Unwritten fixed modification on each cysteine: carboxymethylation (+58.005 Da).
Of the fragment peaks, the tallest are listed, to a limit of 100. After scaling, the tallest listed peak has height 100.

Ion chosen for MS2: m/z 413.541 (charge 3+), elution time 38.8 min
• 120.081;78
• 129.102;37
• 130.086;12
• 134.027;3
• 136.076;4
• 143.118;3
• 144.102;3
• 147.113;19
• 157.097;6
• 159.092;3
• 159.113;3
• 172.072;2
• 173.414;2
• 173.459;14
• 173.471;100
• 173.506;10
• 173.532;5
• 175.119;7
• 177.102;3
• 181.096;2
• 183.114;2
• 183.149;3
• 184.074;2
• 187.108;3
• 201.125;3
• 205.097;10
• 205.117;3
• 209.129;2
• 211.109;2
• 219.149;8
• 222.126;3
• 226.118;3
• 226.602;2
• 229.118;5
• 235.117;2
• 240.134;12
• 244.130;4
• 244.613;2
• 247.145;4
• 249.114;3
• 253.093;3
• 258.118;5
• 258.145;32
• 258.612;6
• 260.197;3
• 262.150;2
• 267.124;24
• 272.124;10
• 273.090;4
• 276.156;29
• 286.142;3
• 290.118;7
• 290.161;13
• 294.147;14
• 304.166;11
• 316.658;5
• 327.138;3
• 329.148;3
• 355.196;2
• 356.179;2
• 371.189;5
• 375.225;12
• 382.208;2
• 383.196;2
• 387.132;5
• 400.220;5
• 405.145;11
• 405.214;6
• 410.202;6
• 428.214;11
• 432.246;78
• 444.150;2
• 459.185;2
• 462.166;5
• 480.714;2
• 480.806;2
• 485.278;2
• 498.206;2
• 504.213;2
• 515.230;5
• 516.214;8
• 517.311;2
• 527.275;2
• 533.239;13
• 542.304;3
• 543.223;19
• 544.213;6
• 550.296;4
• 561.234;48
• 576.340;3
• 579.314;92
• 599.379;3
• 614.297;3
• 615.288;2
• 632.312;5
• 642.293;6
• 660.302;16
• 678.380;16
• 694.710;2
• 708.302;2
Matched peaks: 579.314 = y5 | 120.081 = immonium F | 432.246 = y4 | 561.234 = b5 | 129.102 = y1-18 | 258.145 = y2-18 | 276.156 = y2 | 543.223 = b5-18 | 147.113 = y1 | 660.302 = b6 | 678.380 = y6 | 533.239 = a5 | 290.161 = y5(2+) | 130.086 = y1-17 | 375.225 = y3 | 405.145 = b3 | 304.166 = int(VFG) | 205.097 = int(FG) | 272.124 = int(DGV) | 219.149 = int(VF-28) | 290.118 = b2 | 157.097 = int(GV) | 544.213 = b5-17 | 642.293 = b6-18 | 632.312 = a6 | 229.118 = int(VE) | 400.220 = int(KDGV) | 462.166 = b4 | 387.132 = b3-18 | 273.090 = b2-17 | 247.145 = int(VF) | 244.130 = int(KD) | 286.142 = int(GVE) | 201.125 = int(VE-28) | 134.027 = a1 | 177.102 = int(FG-28) | 211.109 = int(VE-18)
Ranked matches:
- CKDGVVFGVEK, secure, 99%
Elemental formula: C54H87N13O18S
Theoretical neutral mass: 1237.6013 Da
Matched intensity: 64%
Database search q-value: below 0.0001
Observed mass: 1237.601 Da
Residues the ladder does not order: C1-K2

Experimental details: Sample: Sus scrofa. Experimental condition: material: vocal fold; treatment: native (not decellularized). Proteolysis was carried out with trypsin. MS used: Orbitrap Fusion.